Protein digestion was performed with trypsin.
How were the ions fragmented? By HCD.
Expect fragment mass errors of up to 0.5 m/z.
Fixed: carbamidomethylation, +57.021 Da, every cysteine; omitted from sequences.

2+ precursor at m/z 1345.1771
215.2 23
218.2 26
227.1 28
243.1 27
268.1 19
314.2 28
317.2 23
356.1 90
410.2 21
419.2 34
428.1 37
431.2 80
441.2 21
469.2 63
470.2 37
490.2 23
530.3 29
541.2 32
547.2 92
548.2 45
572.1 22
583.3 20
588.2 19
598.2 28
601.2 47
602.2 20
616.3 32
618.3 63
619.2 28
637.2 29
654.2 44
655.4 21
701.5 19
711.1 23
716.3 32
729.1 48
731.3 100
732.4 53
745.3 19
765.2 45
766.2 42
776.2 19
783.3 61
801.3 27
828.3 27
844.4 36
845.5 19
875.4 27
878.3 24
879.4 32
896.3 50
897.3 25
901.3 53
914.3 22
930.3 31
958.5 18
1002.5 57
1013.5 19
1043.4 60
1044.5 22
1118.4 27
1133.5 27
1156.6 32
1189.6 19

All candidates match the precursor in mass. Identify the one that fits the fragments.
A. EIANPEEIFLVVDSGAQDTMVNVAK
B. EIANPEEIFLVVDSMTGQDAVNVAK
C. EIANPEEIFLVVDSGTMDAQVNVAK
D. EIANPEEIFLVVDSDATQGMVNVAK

EIANPEEIFLVVDSMTGQDAVNVAK, labeled B.

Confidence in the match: confident
Annotation:
215.2  a2
243.1  b2
314.2  b3
317.2  y3
410.2  b4-H2O
428.1  b4
431.2  y4
530.3  y5
583.3  y6-H2O
601.2  y6
602.2  y6 iso1
637.2  b6-NH3
654.2  b6
655.4  b6 iso1
716.3  y7
765.2  b7-H2O
783.3  b7
844.4  y8
845.5  y8 iso1
878.3  b8-H2O
879.4  b8-NH3
896.3  b8
897.3  b8 iso1
901.3  y9
1002.5  y10
1043.4  b9
1044.5  b9 iso1
1133.5  y11
1156.6  b10